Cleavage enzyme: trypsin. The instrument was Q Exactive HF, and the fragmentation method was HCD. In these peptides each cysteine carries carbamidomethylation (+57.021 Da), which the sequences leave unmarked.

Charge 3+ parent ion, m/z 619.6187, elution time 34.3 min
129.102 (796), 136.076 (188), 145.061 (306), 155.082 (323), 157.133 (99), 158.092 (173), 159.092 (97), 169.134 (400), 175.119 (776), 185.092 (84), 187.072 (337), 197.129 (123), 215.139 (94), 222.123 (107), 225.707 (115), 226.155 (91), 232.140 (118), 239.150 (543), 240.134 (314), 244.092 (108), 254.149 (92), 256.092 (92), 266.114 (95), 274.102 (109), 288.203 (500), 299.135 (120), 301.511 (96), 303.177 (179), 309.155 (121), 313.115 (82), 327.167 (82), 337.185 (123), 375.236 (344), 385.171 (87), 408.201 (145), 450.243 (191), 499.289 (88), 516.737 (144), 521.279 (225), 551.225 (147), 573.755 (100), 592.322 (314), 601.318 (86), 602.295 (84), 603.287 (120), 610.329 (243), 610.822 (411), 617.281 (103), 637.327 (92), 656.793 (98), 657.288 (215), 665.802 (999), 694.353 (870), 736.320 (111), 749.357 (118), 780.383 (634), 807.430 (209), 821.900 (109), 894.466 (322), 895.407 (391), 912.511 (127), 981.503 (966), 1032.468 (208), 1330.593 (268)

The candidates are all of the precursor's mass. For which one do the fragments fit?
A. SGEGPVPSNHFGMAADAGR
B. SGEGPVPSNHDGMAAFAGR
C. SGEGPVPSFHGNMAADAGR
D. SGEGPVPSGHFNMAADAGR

Answer B: SGEGPVPSNHDGMAAFAGR. Looking at matched b and y ions, we get 12 for A, 16 for B, 9 for C and 9 for D.

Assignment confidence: secure
Peaks accounted for: [(145.06, "b2"), (158.09, "y1-NH3"), (175.12, "y1"), (232.14, "y2"), (244.09, "int GEG"), (254.15, "int GPV"), (256.09, "b3-H2O"), (274.10, "b3"), (299.14, "int PSN"), (303.18, "y3"), (313.12, "b4-H2O"), (450.24, "y4"), (516.74, "y10++"), (521.28, "y5"), (573.76, "y11++"), (592.32, "y6"), (617.28, "y12++"), (656.79, "y13-H2O++"), (657.29, "y13-NH3++"), (665.80, "y13++"), (780.38, "y8"), (895.41, "y9"), (1032.47, "y10"), (1330.59, "y13")]